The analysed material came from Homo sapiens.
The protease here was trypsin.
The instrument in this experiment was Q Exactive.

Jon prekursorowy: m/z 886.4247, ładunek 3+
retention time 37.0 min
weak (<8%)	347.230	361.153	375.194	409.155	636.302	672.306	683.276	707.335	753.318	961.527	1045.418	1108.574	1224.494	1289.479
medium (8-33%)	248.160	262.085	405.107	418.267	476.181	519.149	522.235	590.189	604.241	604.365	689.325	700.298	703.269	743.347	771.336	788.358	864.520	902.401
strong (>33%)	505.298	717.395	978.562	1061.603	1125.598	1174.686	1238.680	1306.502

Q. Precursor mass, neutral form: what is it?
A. 2656.252 Da, i.e. (m/z − 1.00728) × 3.

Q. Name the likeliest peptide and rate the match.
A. NM[Oxidation]VDQLANC[Carbamidomethyl]EDILM[Oxidation]NFLVSAVTK
How sure: 99%

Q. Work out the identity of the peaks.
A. y9 (978.562); y10 (1125.598); b11 (1306.502); y10-64 (1061.603); y11 (1238.680); y11-64 (1174.686); y5 (505.298); y6 (604.365); b7 (788.358); y8 (864.520); b5 (604.241); b7-17 (771.336); b2 (262.085); b6-17 (700.298); internal-NC[Carbamidomethyl]ED (519.149); b8 (902.401); internal-C[Carbamidomethyl]ED (405.107); b4 (476.181); y2 (248.160); internal-LM[Oxidation]NF (522.235); y4 (418.267); b3 (361.153); b11-17 (1289.479); y3 (347.230); y10-17 (1108.574); internal-M[Oxidation]NF (409.155); y9-17 (961.527)

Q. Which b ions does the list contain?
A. b2, b3, b4, b5, b7, b8 and b11.

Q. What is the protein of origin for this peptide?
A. Exostosin-1 (EXT1, Q16394), residues 644 to 666.